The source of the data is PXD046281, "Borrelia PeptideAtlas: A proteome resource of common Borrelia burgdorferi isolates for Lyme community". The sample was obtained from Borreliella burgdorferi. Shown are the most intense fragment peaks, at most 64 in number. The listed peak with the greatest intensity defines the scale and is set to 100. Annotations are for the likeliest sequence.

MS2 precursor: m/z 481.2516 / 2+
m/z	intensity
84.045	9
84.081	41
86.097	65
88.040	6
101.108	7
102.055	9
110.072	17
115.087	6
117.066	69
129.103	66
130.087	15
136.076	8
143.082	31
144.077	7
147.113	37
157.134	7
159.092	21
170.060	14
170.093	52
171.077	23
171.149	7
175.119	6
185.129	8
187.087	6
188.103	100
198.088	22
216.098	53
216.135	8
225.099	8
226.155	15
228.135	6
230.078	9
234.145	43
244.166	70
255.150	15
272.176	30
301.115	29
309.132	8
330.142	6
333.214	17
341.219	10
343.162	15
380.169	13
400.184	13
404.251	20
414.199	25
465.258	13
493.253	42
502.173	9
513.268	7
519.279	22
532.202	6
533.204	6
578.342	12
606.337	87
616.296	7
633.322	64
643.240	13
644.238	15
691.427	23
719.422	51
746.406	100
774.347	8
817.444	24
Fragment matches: [(147.113, "y1"), (519.279, "y4"), (633.322, "y5"), (746.406, "y6"), (216.098, "b2"), (129.103, "y1-H2O"), (130.087, "y1-NH3"), (616.296, "y5-NH3"), (198.088, "b2-H2O"), (188.103, "a2"), (84.045, "imm. E-H2O"), (84.081, "imm. K-NH3"), (86.097, "imm. L/I"), (101.108, "imm. K"), (102.055, "imm. E")]
Potential peptides:
1. QSINKEN[Deamidated]K [98%]
Modified residues: deamidation on N7
Calculated monoisotopic mass: 960.4876 Da
Share of listed intensity explained: 39%